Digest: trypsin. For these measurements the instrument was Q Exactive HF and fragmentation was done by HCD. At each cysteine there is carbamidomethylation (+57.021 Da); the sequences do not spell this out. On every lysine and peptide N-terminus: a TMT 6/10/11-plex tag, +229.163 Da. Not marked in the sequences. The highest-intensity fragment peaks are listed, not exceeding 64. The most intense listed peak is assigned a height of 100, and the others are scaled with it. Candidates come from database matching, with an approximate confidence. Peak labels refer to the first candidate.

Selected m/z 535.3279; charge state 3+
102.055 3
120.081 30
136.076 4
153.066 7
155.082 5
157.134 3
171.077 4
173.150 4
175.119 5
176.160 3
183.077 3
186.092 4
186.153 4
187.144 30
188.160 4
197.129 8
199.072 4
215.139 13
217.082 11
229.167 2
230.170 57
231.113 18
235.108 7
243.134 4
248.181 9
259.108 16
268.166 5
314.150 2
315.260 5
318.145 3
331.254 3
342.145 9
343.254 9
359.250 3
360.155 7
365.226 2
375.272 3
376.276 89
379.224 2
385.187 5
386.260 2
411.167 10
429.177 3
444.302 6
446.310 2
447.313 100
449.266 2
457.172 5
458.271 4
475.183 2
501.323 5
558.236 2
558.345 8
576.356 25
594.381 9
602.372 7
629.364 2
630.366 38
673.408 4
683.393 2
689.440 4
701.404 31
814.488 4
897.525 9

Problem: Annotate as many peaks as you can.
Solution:
| m/z | ion |
|---|---|
| 376.276 | y(1) +K |
| 447.313 | y(2) +A |
| 576.356 | y(3) +E |
| 689.440 | y(4) +L |
| 343.254 | b(1) +L |
| 444.302 | b(2) +T |
| 501.323 | b(3) +G |
| 630.366 | b(4) +E |
| 701.404 | b(5) +A |
| 814.488 | b(6) +I |
| 359.250 | y(1)-NH3 |
| 558.345 | y(3)-H2O |
| 683.393 | b(5)-H2O |
| 897.525 | b(7)-H2O |
| 315.260 | a(1) |
| 602.372 | a(4) |
| 673.408 | a(5) |
| 187.144 | internal IT-CO |
| 197.129 | internal IT-H2O |
| 215.139 | internal IT |
| 243.134 | internal LE |
| 102.055 | imm. E |
| 230.170 | cleaved tag |

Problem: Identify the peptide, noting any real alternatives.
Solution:
1. LTGEAITLEAK (prob. 0.99)

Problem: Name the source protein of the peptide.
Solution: Chorismate synthase (EHUX00137_LOCUS19442, A0A7S3SFT2), residues 460 to 470; it is shared, with other genes numbering 3.

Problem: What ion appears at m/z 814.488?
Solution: That's b(6) at m/z 814.488, in other words the first 6 residues (LTGEAI), charge 1+.